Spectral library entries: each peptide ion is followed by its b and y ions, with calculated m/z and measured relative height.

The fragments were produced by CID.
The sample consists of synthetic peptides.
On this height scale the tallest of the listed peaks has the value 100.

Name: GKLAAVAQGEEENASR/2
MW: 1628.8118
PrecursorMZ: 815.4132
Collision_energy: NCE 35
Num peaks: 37
262.151 2 y2
299.208 3 b3
333.188 2 y3
370.227 6 b8++
370.245 6 b4
441.282 9 b5
447.231 7 y4
510.223 1 y9++
527.780 1 b11++
540.350 31 b6
545.742 1 y10++
576.274 8 y5
595.276 1 y11++
611.388 20 b7
630.794 1 y12++
666.313 1 y13++
684.841 1 b14++
705.316 12 y6
722.855 8 y14++
728.357 1 b15++
739.446 23 b8
786.902 2 y15++
796.468 5 b9
834.359 9 y7
891.380 66 y8
925.510 6 b10
1019.439 35 y9
1054.553 7 b11
1090.476 100 y10
1183.595 7 b12
1189.544 36 y11
1260.582 25 y12
1297.638 2 b13
1331.619 17 y13
1368.675 4 b14
1444.703 6 y14
1455.707 3 b15

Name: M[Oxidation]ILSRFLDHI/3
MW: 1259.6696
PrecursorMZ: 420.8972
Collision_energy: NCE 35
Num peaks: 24
132.102 4 y1
135.084 1 y2++
249.140 1 y4++
261.127 11 b2
269.161 2 y2
309.176 1 b5++
322.674 1 y5++
374.211 6 b3
382.710 3 b6++
384.188 20 y3
439.252 1 b7++
444.240 28 y7++
461.243 1 b4
496.765 1 b8++
497.272 4 y4
500.782 100 y8++
557.324 14 y9++
565.295 14 b9++
617.344 1 b5
644.340 2 y5
764.412 1 b6
877.496 1 b7
887.473 1 y7
992.523 1 b8

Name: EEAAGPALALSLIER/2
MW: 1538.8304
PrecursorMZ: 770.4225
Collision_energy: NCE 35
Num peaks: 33
259.092 2 b2
304.162 9 y2
330.130 6 b3
401.167 5 b4
401.245 5 y7++
417.246 16 y3
458.188 7 b5
493.306 1 y9++
530.330 17 y4
541.832 13 y10++
555.241 1 b6
570.343 18 y11++
605.861 13 y12++
617.362 51 y5
626.278 5 b7
641.380 33 y13++
705.901 1 y14++
730.446 52 y6
739.362 24 b8
801.483 100 y7
810.399 14 b9
914.567 30 y8
923.483 14 b10
985.604 4 y9
1010.515 6 b11
1082.657 74 y10
1123.599 5 b12
1139.678 74 y11
1210.715 22 y12
1236.683 5 b13
1281.753 7 y13
1365.726 3 b14
1410.795 1 y14

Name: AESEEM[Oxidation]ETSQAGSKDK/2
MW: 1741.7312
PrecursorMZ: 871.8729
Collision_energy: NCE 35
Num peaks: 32
262.140 2 y2
390.235 4 y3
417.162 1 b4
461.235 1 y9++
477.267 5 y4
525.757 1 y10++
534.288 20 y5
546.204 4 b5
599.274 3 y11++
605.325 22 y6
663.796 13 y12++
693.240 5 b6
728.317 9 y13++
733.384 6 y7
741.307 5 b14++
771.833 100 y14++
798.820 7 b15++
820.416 28 y8
822.282 14 b7
836.354 8 y15++
921.464 32 y9
923.330 3 b8
1010.362 3 b9
1050.506 27 y10
1138.421 5 b10
1197.542 20 y11
1209.458 6 b11
1266.479 1 b12
1326.584 10 y12
1455.627 2 y13
1542.659 5 y14
1596.633 9 b15

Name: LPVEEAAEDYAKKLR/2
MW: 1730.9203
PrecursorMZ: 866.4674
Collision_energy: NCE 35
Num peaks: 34
288.203 4 y2
310.213 2 b3
416.298 16 y3
439.255 9 b4
447.264 1 y7++
544.393 15 y4
547.304 1 y9++
568.298 11 b5
582.822 3 y10++
615.430 14 y5
639.335 9 b6
647.344 12 y11++
710.372 9 b7
711.865 37 y12++
722.870 3 b13++
761.399 31 y13++
778.493 70 y6
779.412 39 b14++
809.925 100 y14++
839.415 11 b8
893.520 35 y7
954.441 26 b9
1022.563 40 y8
1093.600 47 y9
1117.505 2 b10
1164.637 45 y10
1188.542 5 b11
1293.680 22 y11
1316.637 5 b12
1422.722 14 y12
1444.732 7 b13
1521.791 9 y13
1557.816 5 b14
1618.844 1 y14

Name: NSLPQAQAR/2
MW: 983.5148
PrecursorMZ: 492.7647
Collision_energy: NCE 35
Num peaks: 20
175.119 1 y1
202.082 6 b2
223.130 1 y4++
246.156 3 y2
287.159 5 y5++
315.166 37 b3
335.685 16 y6++
374.215 2 y3
392.227 13 y7++
412.219 1 b4
435.743 2 y8++
445.252 3 y4
540.278 1 b5
573.310 2 y5
611.315 1 b6
670.363 100 y6
739.373 2 b7
783.447 8 y7
810.410 1 b8
870.479 1 y8

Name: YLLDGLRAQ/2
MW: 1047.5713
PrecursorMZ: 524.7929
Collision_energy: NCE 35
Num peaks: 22
147.076 1 y1
218.114 2 y2
244.153 1 y4++
272.664 1 y5++
277.155 64 b2
330.177 1 y6++
374.215 9 y3
386.719 43 y7++
390.239 16 b3
416.240 1 b7++
443.261 3 y8++
451.758 1 b8++
487.299 8 y4
505.266 6 b4
544.320 11 y5
562.287 4 b5
659.347 78 y6
675.371 3 b6
772.431 100 y7
831.472 4 b7
885.515 2 y8
902.509 3 b8

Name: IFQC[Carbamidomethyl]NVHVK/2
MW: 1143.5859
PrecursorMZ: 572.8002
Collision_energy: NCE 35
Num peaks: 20
241.658 1 y4++
246.181 12 y2
261.160 22 b2
298.679 2 y5++
383.240 26 y3
389.218 16 b3
442.724 69 y7++
450.213 9 b7++
482.309 9 y4
499.747 12 b8++
516.258 100 y8++
549.249 16 b4
596.352 11 y5
663.292 2 b5
756.382 60 y6
762.360 11 b6
884.441 90 y7
899.419 23 b7
998.488 41 b8
1031.509 5 y8

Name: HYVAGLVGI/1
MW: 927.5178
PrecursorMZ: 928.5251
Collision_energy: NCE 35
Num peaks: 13
288.192 1 y3
301.130 3 b2
400.198 4 b3
401.276 1 y4
458.297 1 y5
471.235 6 b4
528.257 6 b5
529.334 1 y6
628.403 4 y7
641.341 42 b6
740.409 100 b7
791.466 1 y8
797.430 27 b8

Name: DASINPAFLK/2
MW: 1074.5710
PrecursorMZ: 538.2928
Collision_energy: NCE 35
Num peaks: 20
187.071 15 b2
260.197 7 y2
274.103 19 b3
345.203 1 y6++
387.187 17 b4
401.745 1 y7++
407.265 10 y3
445.261 36 y8++
478.302 1 y4
480.779 3 y9++
501.230 19 b5
575.355 39 y5
598.283 1 b6
669.320 5 b7
689.398 100 y6
802.482 37 y7
816.389 8 b8
889.514 63 y8
929.473 9 b9
960.551 1 y9

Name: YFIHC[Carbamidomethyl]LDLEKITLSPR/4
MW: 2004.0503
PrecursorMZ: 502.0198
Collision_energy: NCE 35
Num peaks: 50
175.119 1 y1
180.106 1 y3++
236.648 1 y4++
272.172 3 y2
272.176 3 y7+++
281.145 1 b4++
287.171 1 y5++
311.139 10 b2
315.191 1 y8+++
343.713 2 y6++
352.885 2 y9+++
359.204 5 y3
361.160 1 b5++
391.228 1 y10+++
407.761 2 y7++
417.702 3 b6++
424.223 1 b3
428.922 2 y11+++
472.282 10 y8++
472.288 10 y4
475.215 8 b7++
478.248 2 b11+++
482.266 7 y12+++
511.931 1 b12+++
527.952 9 y13+++
528.824 9 y9++
531.758 1 b8++
561.282 2 b4
565.647 100 y14+++
573.336 8 y5
586.338 20 y10++
610.987 1 b15+++
614.670 36 y15+++
642.880 2 y11++
660.326 3 b10++
686.420 3 y6
716.868 1 b11++
721.313 1 b5
722.895 10 y12++
767.392 2 b12++
791.424 2 y13++
814.515 1 y7
823.934 1 b13++
834.397 1 b6
847.967 1 y14++
867.450 1 b14++
943.557 1 y8
949.424 1 b7
1062.508 1 b8
1191.550 1 b9